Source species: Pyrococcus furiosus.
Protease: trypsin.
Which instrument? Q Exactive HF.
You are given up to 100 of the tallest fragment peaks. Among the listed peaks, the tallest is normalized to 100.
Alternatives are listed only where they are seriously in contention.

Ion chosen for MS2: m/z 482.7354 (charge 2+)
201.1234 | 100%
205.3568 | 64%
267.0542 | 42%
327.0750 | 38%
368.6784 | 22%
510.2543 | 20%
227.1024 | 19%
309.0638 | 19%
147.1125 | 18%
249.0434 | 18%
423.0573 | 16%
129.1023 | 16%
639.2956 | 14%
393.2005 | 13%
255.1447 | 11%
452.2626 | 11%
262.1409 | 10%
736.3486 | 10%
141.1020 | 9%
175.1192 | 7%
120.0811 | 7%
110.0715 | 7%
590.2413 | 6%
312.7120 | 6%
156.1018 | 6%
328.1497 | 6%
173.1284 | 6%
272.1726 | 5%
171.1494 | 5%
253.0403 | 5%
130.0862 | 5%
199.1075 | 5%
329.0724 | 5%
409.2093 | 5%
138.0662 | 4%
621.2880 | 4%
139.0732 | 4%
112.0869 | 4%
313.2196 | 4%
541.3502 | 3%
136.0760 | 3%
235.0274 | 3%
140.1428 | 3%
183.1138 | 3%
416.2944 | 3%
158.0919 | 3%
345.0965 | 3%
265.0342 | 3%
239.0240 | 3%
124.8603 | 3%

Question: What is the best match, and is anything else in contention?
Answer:
* DIPETFDK | 0.99

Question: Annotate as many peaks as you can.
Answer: 120.0811 -> Imm-F, 129.1023 -> y1-H2O, 130.0862 -> y1-NH3, 147.1125 -> y1, 201.1234 -> a2, 262.1409 -> y2, 328.1497 -> internal PET, 368.6784 -> y6++, 409.2093 -> y3, 510.2543 -> y4, 590.2413 -> internal PETFD, 621.2880 -> y5-H2O, 639.2956 -> y5, 736.3486 -> y6

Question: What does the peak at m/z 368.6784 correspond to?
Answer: The annotation at m/z 368.6784 is y6++, which stands for the last 6 residues (PETFDK), charge 2+.

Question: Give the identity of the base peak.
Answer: For m/z 201.1234, the assignment is a2: the first 2 residues (DI), charge 1+, minus CO.

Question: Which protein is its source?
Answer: TldE-like protein (PFDSM3638_05400, A0A5C0XNI3), residues 105 to 112.